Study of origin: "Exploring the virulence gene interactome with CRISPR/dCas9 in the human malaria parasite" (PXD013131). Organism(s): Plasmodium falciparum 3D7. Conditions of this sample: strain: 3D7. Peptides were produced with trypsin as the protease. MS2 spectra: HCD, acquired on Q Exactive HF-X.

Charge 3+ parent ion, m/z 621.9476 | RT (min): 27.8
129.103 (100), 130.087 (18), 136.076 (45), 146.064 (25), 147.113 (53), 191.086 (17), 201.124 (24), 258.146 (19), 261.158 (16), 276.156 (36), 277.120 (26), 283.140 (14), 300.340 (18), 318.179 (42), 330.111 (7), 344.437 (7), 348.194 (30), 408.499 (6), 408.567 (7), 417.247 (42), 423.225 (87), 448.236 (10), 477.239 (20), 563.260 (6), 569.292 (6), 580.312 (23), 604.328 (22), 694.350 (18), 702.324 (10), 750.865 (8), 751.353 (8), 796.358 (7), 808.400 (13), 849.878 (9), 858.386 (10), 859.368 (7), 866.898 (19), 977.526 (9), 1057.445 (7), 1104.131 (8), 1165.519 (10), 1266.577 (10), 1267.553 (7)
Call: MSEIHTNNENNYVGNK
Confidence in the match: 99%
Mods: none | Elemental formula: C76H118N24O29S | Mass error: -0.4 ppm | Backbone bonds with an ion: 11 of 15 | Protein match: Polyadenylate-binding protein-interacting protein 1, putative (PF3D7_1107300, Q8IIS9) | Location: 1360-1375 | Measured neutral mass: 1862.821 Da | Order taken from the database: S2-I4, N7-E9
Peak annotations:
mz,ion
129.103,y(1)-H2O+
130.087,y(1)-NH3+
136.076,immonium Y
147.113,y(1)+
191.086,a(2)+
261.158,y(2)+
318.179,y(3)+
330.111,b(3)-H2O+
417.247,y(4)+
580.312,y(5)+
694.350,y(6)+
702.324,y(12)++
808.400,y(7)+
858.386,y(15)-NH3++
859.368,b(15)++
866.898,y(15)++
1165.519,y(10)+
1266.577,y(11)+